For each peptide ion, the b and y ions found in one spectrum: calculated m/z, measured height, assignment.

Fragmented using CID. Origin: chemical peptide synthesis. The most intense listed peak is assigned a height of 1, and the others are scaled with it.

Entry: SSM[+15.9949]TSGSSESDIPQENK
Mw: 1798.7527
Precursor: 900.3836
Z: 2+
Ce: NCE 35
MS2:
390.20 0.01 y3
615.31 1.00 y5
728.39 0.07 y6
813.35 0.03 y15++
843.42 0.03 y7
856.87 0.01 y16++
870.31 0.02 b9
930.45 0.08 y8
957.35 0.01 b10
1059.50 0.03 y9
1072.37 0.05 b11
1146.53 0.05 y10
1185.46 0.44 b12
1233.56 0.03 y11
1290.58 0.05 y12
1377.61 0.03 y13
1410.57 0.01 b14
1478.66 0.02 y14
1539.61 0.02 b15
1653.65 0.01 b16
//

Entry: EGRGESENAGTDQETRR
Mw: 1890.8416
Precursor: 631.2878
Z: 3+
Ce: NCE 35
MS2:
216.64 0.12 y3++
308.64 0.02 b6++
343.17 0.04 b3
345.19 1.00 y5++
402.70 0.04 y6++
430.18 0.04 b8++
432.27 0.04 y3
465.70 0.02 b9++
481.74 0.10 y8++
494.21 0.02 b10++
517.25 0.12 y9++
529.24 0.10 b5
544.73 0.08 b11++
574.28 0.35 y10++
602.25 0.04 b12++
616.27 0.18 b6
682.31 0.41 y12++
689.37 0.04 y5
745.31 0.20 b7
746.83 0.10 y13++
775.35 0.43 y14++
804.40 0.02 y6
859.35 0.39 b8
930.39 0.06 b9
987.41 0.04 b10
1203.49 0.33 b12
1460.59 0.02 b14
//

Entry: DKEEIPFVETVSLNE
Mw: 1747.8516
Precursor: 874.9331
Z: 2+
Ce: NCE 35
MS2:
262.10 0.03 y2
373.17 0.01 b3
375.19 0.01 y3
462.22 0.07 y4
502.21 0.03 b4
561.29 0.03 y5
615.30 0.63 b5
644.33 0.02 b11++
662.34 0.08 y6
712.35 0.02 b6
744.39 0.06 b13++
791.38 0.21 y7
801.41 0.09 b14++
859.42 0.07 b7
890.45 0.02 y8
958.49 0.34 b8
1037.52 0.02 y9
1087.53 0.15 b9
1134.57 1.00 y10
1188.58 0.04 b10
1247.65 0.03 y11
1287.65 0.20 b11
1374.68 0.03 b12
1487.76 0.08 b13
//

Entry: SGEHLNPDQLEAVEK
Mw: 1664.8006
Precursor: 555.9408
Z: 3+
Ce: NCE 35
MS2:
276.16 0.07 y2
319.65 0.03 b6++
344.70 0.07 y6++
368.17 0.05 b7++
375.22 0.06 y3
408.73 0.14 y7++
411.16 0.03 b4
425.69 0.83 b8++
446.26 0.27 y4
489.72 1.00 b9++
514.77 0.73 y9++
524.25 0.10 b5
546.26 0.69 b10++
571.79 0.04 y10++
575.30 0.85 y5
610.78 0.19 b11++
638.29 0.79 b6
646.30 0.12 b12++
688.39 0.74 y6
695.83 0.14 b13++
696.86 0.02 y12++
760.35 0.17 b14++
761.38 0.03 y13++
816.45 0.58 y7
850.37 0.15 b8
931.47 0.03 y8
978.43 0.09 b9
1028.53 0.01 y9
//

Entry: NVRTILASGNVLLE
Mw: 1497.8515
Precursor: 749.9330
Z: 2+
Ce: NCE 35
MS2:
261.14 0.09 y2
370.22 0.04 b3
374.23 0.09 y3
456.77 0.04 b9++
471.27 0.05 b4
473.30 0.03 y4
513.79 0.04 b10++
563.32 0.23 b11++
584.35 0.21 b5
587.34 0.08 y5
619.86 0.62 b12++
643.38 0.05 y12++
644.36 0.25 y6
676.41 1.00 b13++
692.91 0.07 y13++
697.44 0.55 b6
731.39 0.35 y7
768.47 0.29 b7
802.43 0.16 y8
855.50 0.15 b8
912.53 0.04 b9
915.51 0.08 y9
1026.57 0.08 b10
1028.60 0.02 y10
1125.64 0.27 b11
1129.65 0.02 y11
1238.72 0.29 b12
1285.75 0.02 y12
//